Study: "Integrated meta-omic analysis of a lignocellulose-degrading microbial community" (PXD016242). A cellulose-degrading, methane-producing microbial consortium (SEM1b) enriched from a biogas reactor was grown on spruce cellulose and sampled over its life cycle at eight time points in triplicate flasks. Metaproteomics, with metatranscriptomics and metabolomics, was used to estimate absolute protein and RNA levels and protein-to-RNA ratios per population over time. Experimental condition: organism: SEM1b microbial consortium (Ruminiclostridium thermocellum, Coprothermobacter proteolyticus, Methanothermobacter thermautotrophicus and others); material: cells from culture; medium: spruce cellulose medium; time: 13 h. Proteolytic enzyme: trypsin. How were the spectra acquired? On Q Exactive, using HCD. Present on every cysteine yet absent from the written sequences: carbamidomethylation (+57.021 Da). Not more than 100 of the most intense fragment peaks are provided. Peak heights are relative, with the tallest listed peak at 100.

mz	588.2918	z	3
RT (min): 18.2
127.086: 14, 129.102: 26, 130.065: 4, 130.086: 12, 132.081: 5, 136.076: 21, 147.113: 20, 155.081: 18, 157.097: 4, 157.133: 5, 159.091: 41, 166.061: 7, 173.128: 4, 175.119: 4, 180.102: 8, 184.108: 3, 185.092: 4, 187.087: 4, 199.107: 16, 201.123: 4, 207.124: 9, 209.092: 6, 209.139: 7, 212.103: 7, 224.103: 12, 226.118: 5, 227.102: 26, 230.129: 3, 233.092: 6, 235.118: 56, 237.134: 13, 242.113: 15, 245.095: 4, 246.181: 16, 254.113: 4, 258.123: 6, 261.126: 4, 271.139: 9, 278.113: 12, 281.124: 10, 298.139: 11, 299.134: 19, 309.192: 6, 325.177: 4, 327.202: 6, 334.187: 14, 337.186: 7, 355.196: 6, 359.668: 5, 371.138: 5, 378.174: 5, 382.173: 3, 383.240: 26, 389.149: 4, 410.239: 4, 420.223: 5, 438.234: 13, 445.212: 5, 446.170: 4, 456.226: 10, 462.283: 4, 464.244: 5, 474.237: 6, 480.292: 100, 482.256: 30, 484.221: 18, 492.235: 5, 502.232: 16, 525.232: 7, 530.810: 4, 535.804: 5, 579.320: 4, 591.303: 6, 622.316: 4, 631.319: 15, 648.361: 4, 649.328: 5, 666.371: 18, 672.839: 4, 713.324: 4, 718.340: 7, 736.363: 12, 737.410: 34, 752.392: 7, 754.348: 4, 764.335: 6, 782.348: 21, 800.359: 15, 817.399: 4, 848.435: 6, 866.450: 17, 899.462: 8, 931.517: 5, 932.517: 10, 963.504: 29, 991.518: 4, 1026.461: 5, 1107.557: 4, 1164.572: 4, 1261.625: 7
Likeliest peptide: GPSLM(+15.99)PGGSPEAWPHVK
Confidence: high, 99%
Competing matches: none
Chemical formula: C79H119N21O23S
Theoretical neutral mass: 1761.8508 Da
Error: +1.5 ppm
Observed mass: 1761.854 Da
Ion assignments:
a2: 127.086
y1-H2O: 129.102
y1-NH3: 130.086
y1: 147.113
b2: 155.081
PS-CO internal: 157.097
immonium W: 159.091
SL-CO internal: 173.128
PS internal: 185.092
PE-CO internal: 199.107
SL internal: 201.123
PH-CO internal: 207.124
PE-H2O internal: 209.092
HV-CO internal: 209.139
PGG internal: 212.103
b3-H2O: 224.103
PE internal: 227.102
AW-CO internal: 230.129
PH internal: 235.118
HV internal: 237.134
b3: 242.113
M(+15.99)P internal: 245.095
y2: 246.181
AW internal: 258.123
LM(+15.99) internal: 261.126
PEA internal: 298.139
PGGS internal: 299.134
y5-NH3(2+): 325.177
a4: 327.202
PHV internal: 334.187
b4-H2O: 337.186
b4: 355.196
y3: 383.240
b5-CH4SO: 438.234
PSLM(+15.99) internal: 445.212
y4-H2O: 462.283
a5: 474.237
y4: 480.292
y8(2+): 482.256
b5-H2O: 484.221
AWPH internal: 492.235
b5: 502.232
PGGSPE internal: 525.232
y12-H2O(2+): 622.316
y12(2+): 631.319
b8-CH4SO: 649.328
y5: 666.371
b8: 713.324
b9-CH4SO: 736.363
y6: 737.410
b9-H2O: 782.348
b9: 800.359
y7-H2O: 848.435
y7: 866.450
y8: 963.504
b11: 1026.461
y10: 1107.557
y11: 1164.572
y12: 1261.625